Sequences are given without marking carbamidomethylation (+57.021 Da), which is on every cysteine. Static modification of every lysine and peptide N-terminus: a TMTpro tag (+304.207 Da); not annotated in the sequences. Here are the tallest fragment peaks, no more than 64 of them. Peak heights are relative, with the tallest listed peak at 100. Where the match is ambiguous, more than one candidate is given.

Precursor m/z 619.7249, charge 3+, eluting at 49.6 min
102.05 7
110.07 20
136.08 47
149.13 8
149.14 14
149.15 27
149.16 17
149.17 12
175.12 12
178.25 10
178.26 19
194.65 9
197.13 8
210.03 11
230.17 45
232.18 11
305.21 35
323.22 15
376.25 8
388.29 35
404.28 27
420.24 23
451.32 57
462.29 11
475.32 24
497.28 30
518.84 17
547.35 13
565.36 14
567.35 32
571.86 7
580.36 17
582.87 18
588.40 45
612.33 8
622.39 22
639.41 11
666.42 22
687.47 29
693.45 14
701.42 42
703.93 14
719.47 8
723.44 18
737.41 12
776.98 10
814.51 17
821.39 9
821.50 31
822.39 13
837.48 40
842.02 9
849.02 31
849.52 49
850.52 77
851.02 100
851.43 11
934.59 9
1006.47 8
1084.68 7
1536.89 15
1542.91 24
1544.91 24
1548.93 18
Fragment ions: 451.32 = y1 +K, 580.36 = y2 +E, 693.45 = y3 +L, 821.50 = y5 +GA, 934.59 = y6 +L, 719.47 = y8 2+ +KA, 420.24 = b1 +D, 462.29 = b3 2+ +KA, 518.84 = b4 2+ +L, 547.35 = b5 2+ +G, 582.87 = b6 2+ +A, 639.41 = b7 2+ +L, 703.93 = b8 2+ +E, 102.05 = Imm-E, 305.21 = whole tag
Candidates, best first:
1. DKALGALEK (confidence 0.99)
Mods: only the fixed ones | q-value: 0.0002 | Organism: Mus musculus | Measured neutral mass: 1856.153 Da | Stretches of unproven order: K2-A3

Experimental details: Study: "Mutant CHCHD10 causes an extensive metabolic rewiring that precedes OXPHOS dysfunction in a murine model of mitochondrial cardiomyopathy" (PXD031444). Taxonomy: Mus musculus. Experimental condition: material: heart. Peptides were produced with trypsin as the protease. MS/MS on Orbitrap Fusion Lumos, fragmentation by HCD.